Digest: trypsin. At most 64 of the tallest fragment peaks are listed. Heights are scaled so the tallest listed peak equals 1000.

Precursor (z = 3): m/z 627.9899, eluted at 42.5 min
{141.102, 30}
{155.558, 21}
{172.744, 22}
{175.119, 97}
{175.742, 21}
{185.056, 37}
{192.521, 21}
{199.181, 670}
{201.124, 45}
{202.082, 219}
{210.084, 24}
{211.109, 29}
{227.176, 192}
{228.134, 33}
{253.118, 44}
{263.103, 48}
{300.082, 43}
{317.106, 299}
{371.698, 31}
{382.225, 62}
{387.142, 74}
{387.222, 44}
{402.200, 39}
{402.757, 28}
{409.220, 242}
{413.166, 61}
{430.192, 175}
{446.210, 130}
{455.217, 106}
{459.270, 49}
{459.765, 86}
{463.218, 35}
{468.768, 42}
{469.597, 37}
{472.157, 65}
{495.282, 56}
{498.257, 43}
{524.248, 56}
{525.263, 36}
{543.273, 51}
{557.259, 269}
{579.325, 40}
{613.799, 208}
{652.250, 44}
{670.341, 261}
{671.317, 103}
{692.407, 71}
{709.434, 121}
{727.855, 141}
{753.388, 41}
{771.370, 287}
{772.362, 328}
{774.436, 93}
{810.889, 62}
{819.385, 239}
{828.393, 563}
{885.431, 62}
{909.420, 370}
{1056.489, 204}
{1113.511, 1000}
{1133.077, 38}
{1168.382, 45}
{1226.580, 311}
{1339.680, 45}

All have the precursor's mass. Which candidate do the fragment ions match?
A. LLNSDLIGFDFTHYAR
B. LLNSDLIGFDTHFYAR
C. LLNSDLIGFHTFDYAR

C fits best. Matched b and y ions by option: 16 for A, 16 for B and 19 for C.

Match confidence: 0.99
Fragment annotation: 175.119 y_1; 409.220 y_3; 524.248 y_4; 671.317 y_5; 772.362 y_6; 909.420 y_7; 455.217 y_7++; 1056.489 y_8; 1113.511 y_9; 557.259 y_9++; 1226.580 y_10; 613.799 y_10++; 1339.680 y_11; 670.341 y_11++; 727.855 y_12++; 771.370 y_13++; 828.393 y_14++; 227.176 b_2; 543.273 b_5; 446.210 y_7-H2O++; 819.385 y_14-H2O++; 525.263 b_5-H2O; 199.181 a_2; 202.082 int. NS; 228.134 int. LN; 263.103 int. FD; 317.106 int. NSD; 430.192 int. LNSD